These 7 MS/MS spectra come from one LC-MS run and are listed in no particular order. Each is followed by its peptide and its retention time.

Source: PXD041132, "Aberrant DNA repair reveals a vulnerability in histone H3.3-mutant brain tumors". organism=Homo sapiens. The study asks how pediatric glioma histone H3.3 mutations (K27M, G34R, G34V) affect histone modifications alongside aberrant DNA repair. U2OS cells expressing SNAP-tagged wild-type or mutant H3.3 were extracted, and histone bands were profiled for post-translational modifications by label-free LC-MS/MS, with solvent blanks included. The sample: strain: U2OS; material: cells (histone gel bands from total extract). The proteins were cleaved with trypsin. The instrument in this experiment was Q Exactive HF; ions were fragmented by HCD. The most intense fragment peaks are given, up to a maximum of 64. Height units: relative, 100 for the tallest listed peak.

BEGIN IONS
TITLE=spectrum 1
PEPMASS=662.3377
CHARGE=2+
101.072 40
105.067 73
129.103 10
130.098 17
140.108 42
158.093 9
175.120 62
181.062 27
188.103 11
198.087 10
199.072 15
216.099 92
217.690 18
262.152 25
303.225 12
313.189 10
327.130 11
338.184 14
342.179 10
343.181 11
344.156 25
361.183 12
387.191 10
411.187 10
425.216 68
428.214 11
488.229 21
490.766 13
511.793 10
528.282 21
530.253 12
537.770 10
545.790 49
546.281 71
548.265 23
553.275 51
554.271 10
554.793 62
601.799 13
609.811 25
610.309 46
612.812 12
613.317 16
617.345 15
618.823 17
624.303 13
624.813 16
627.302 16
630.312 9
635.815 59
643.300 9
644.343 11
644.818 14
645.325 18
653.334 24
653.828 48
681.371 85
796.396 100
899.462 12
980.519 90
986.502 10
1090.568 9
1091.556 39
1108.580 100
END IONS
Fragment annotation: 175.120 y1 | 338.184 y2 | 425.216 y3 | 553.275 y4 | 681.371 y5 | 796.396 y6 | 980.519 y7 | 490.766 y7(2+) | 1108.580 y8 | 554.793 y8(2+) | 618.823 y9(2+) | 216.099 b2 | 344.156 b3 | 528.282 b4 | 899.462 b7 | 986.502 b8 | 158.093 y1-NH3 | 1090.568 y8-H2O | 1091.556 y8-NH3 | 545.790 y8-H2O(2+) | 546.281 y8-NH3(2+) | 609.811 y9-H2O(2+) | 610.309 y9-NH3(2+) | 198.087 b2-H2O | 199.072 b2-NH3 | 327.130 b3-NH3 | 188.103 a2 | 653.334 prec-H2O(2+) | 653.828 prec-NH3(2+) | 313.189 internal QK[+56.0262] | 428.214 internal QK[+56.0262]D | 101.072 immonium Q
Candidate sequences: {"SQQK[+56.0262]DKQSYR": "highly likely, 90%"}
Elution time: 26.4 minutes

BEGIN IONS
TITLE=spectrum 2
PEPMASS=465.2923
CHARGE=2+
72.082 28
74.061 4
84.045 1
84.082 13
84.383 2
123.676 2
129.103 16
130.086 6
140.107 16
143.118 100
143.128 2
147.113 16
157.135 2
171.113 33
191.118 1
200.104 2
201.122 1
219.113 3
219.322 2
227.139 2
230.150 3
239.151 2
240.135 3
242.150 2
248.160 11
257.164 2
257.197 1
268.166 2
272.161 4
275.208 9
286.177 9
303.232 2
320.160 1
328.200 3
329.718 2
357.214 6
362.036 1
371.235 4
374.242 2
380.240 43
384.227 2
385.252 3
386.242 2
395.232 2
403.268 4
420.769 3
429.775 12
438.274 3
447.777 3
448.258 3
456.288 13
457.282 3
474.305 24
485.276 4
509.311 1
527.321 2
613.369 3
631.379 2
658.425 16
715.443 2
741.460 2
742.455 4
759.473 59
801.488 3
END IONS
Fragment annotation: 147.113 y1 | 275.208 y2 | 403.268 y3 | 474.305 y4 | 658.425 y5 | 329.718 y5(2+) | 759.473 y6 | 380.240 y6(2+) | 429.775 y7(2+) | 171.113 b2 | 272.161 b3 | 456.288 b4 | 527.321 b5 | 129.103 y1-H2O | 130.086 y1-NH3 | 257.197 y2-H2O | 386.242 y3-NH3 | 457.282 y4-NH3 | 741.460 y6-H2O | 742.455 y6-NH3 | 371.235 y6-H2O(2+) | 420.769 y7-H2O(2+) | 438.274 b4-H2O | 509.311 b5-H2O | 143.118 a2 | 200.104 internal AQ | 201.122 internal VT | 257.164 internal QK | 268.166 internal TK[+56.0262]-H2O | 286.177 internal TK[+56.0262] | 328.200 internal AQK | 357.214 internal TK[+56.0262]A | 384.227 internal K[+56.0262]AQ | 485.276 internal TK[+56.0262]AQ | 72.082 immonium V | 74.061 immonium T | 84.045 immonium Q-NH3 | 84.082 immonium K-NH3
Candidate sequences: {"AVTK[+56.0262]AQKK": "highly likely, 90%"}
Elution time: 24.4 minutes

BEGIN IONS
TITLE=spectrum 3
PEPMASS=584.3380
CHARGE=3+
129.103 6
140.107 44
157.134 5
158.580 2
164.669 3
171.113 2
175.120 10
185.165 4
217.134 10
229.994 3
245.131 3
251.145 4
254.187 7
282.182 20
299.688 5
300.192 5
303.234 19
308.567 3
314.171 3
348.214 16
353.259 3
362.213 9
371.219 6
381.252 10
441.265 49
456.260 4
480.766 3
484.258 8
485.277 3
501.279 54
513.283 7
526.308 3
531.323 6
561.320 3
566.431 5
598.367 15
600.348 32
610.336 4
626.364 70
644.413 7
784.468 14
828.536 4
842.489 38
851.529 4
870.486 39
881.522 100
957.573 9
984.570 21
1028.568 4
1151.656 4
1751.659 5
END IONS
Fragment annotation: 175.120 y1 | 501.279 y4 | 251.145 y4(2+) | 600.348 y5 | 784.468 y6 | 881.522 y7 | 441.265 y7(2+) | 456.260 b4 | 513.283 b5 | 626.364 b6 | 362.213 b7(2+) | 870.486 b8 | 1151.656 b10 | 598.367 a6 | 842.489 a8 | 171.113 internal GL | 217.134 internal PF-CO | 245.131 internal PF | 254.187 internal PK[+56.0262]-CO | 282.182 internal PK[+56.0262] | 381.252 internal PK[+56.0262]V
Candidate sequences: {"LRGEGLPFPK[+56.0262]VPTQR": "highly likely, 90%"}
Elution time: 53.5 minutes

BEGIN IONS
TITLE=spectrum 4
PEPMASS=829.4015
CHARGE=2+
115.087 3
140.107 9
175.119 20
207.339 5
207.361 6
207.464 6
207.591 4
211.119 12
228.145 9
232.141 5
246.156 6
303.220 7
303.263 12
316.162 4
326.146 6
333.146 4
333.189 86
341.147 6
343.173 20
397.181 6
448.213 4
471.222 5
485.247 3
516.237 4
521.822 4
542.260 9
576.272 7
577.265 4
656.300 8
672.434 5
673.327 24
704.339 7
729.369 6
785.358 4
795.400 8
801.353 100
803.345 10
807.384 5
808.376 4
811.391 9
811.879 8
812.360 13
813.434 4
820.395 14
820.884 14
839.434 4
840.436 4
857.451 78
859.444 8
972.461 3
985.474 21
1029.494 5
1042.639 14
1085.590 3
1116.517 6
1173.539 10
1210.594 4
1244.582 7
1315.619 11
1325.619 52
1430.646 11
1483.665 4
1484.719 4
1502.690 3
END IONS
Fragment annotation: 175.119 y1 | 232.141 y2 | 333.189 y3 | 448.213 y4 | 576.272 y6 | 673.327 y7 | 857.451 y8 | 972.461 y9 | 1029.494 y10 | 1116.517 y11 | 1173.539 y12 | 1244.582 y13 | 1315.619 y14 | 1430.646 y15 | 228.145 b2 | 343.173 b3 | 485.247 b5 | 542.260 b6 | 801.353 b9 | 985.474 b10 | 1210.594 b13 | 1325.619 b14 | 1483.665 b16 | 316.162 y3-NH3 | 656.300 y7-NH3 | 839.434 y8-H2O | 840.436 y8-NH3 | 785.358 y16-NH3(2+) | 211.119 b2-NH3 | 326.146 b3-NH3 | 397.181 b4-NH3 | 820.395 prec-H2O(2+) | 820.884 prec-NH3(2+) | 341.147 internal PGAD
Candidate sequences: {"ARDAAGSGDK[+56.0262]PGADTGR": "highly likely, 90%"}
Elution time: 30.1 minutes

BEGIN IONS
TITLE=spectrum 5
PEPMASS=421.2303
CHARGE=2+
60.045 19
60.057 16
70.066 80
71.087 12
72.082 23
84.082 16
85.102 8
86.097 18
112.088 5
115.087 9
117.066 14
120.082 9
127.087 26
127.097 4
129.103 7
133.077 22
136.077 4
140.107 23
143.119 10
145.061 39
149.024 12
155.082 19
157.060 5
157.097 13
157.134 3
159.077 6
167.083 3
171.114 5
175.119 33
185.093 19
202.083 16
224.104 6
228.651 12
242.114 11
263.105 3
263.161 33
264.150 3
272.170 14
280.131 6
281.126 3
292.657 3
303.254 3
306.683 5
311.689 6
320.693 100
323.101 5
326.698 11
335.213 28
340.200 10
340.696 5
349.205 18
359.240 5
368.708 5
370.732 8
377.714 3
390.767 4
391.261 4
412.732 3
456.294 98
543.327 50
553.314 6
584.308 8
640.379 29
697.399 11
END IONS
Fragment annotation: 175.119 y1 | 359.240 y2 | 456.294 y3 | 543.327 y4 | 272.170 y4(2+) | 640.379 y5 | 320.693 y5(2+) | 697.399 y6 | 349.205 y6(2+) | 377.714 y7(2+) | 145.061 b2 | 202.083 b3 | 263.161 y4-H2O(2+) | 311.689 y5-H2O(2+) | 340.200 y6-H2O(2+) | 368.708 y7-H2O(2+) | 281.126 b4-H2O | 60.045 a1 | 117.066 a2 | 127.087 internal GP-CO | 155.082 internal GP | 157.097 internal PS-CO | 167.083 internal PS-H2O | 185.093 internal PS | 224.104 internal GPS-H2O | 242.114 internal GPS | 70.066 immonium P | 112.088 immonium R-NH3
Candidate sequences: {"SGGPSPK[+56.0262]R": "highly likely, 90%"}
Elution time: 26.8 minutes

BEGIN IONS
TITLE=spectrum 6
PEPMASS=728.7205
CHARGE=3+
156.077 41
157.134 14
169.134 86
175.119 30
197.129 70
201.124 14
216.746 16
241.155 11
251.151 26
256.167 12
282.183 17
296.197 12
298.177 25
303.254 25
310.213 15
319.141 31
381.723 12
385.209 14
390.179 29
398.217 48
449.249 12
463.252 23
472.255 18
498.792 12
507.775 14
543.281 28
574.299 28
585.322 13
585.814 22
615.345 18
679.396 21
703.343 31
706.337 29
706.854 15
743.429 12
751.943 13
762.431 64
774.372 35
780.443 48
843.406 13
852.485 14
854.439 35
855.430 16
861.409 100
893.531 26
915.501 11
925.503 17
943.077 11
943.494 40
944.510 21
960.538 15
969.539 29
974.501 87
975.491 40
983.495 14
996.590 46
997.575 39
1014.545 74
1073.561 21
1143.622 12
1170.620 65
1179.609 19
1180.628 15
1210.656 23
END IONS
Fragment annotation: 156.077 y1 | 319.141 y2 | 390.179 y3 | 574.299 y4 | 703.343 y5 | 774.372 y6 | 861.409 y7 | 974.501 y8 | 1073.561 y9 | 1170.620 y10 | 585.814 y10(2+) | 251.151 b2 | 398.217 b3 | 679.396 b6 | 780.443 b7 | 943.494 b8 | 472.255 b8(2+) | 1014.545 b9 | 507.775 b9(2+) | 1210.656 b11 | 843.406 y7-H2O | 762.431 b7-H2O | 381.723 b7-H2O(2+) | 925.503 b8-H2O | 463.252 b8-H2O(2+) | 169.134 internal PV-CO | 197.129 internal PV | 201.124 internal IS | 256.167 internal K[+56.0262]A | 282.183 internal PLA | 310.213 internal PVI | 385.209 internal AEK[+56.0262]
Candidate sequences: {"IHFPLATYAPVISAEK[+56.0262]AYH": "highly likely, 90%"}
Elution time: 62.5 minutes

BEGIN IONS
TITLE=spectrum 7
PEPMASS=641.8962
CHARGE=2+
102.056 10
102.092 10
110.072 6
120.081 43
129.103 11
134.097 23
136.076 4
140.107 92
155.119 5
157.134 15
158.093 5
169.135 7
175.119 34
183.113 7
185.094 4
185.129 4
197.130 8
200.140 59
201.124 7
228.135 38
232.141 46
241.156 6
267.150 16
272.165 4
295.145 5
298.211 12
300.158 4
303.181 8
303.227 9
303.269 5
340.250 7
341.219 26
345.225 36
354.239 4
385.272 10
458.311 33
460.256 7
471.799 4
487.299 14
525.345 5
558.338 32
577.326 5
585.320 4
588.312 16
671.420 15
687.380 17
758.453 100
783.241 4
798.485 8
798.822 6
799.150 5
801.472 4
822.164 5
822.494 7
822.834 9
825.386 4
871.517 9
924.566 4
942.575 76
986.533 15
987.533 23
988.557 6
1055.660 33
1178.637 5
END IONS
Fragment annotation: 175.119 y1 | 303.181 y2 | 487.299 y3 | 558.338 y4 | 671.420 y5 | 758.453 y6 | 942.575 y7 | 1055.660 y8 | 228.135 b2 | 341.219 b3 | 525.345 b4 | 158.093 y1-NH3 | 924.566 y7-H2O | 200.140 a2 | 157.134 internal IA-CO | 183.113 internal SI-H2O | 185.129 internal IA | 201.124 internal SI | 298.211 internal LK[+56.0262]
Candidate sequences: {"NLLK[+56.0262]SIAK[+56.0262]QR": "highly likely, 90%"}
Elution time: 55.2 minutes